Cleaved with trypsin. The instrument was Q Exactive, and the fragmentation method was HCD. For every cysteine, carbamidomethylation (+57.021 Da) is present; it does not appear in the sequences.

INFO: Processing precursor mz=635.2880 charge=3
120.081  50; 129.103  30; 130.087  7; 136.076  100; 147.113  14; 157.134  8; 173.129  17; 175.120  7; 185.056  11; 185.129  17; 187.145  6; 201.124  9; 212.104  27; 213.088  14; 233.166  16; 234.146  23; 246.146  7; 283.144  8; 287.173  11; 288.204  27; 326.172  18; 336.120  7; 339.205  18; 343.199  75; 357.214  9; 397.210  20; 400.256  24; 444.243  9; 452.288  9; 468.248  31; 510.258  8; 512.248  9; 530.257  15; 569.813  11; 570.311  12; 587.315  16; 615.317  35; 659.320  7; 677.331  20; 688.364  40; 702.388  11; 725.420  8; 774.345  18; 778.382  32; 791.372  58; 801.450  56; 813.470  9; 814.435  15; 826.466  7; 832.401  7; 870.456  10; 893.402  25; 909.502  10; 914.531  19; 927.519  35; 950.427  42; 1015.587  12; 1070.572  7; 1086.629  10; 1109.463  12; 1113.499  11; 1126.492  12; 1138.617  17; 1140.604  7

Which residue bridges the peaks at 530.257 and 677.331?
For a gap of 147.074, the match is phenylalanine (F), with residue mass 147.068.

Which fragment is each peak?
147.113: y_1
234.146: y_2
397.210: y_3
468.248: y_4
615.317: y_5
778.382: y_6
893.402: y_7
950.427: y_8
1113.499: y_9
530.257: b_5
677.331: b_6
791.372: b_7
1126.492: b_10
129.103: y_1-H2O
130.087: y_1-NH3
512.248: b_5-H2O
659.320: b_6-H2O
774.345: b_7-NH3
1109.463: b_10-NH3
336.120: internal YGD
120.081: immonium F
136.076: immonium Y

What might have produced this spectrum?
KGQESFNYGDYFAYSK
Confidence in the match: firm
Likely interfering peptide: IAATILTSPDLR (2+, m/z 635.87): y_1 175.120, b_2 185.129, y_2 288.204, b_4 357.214, y_5 587.315, y_6 688.364, y_7 801.450, y_8 914.531, y_9 1015.587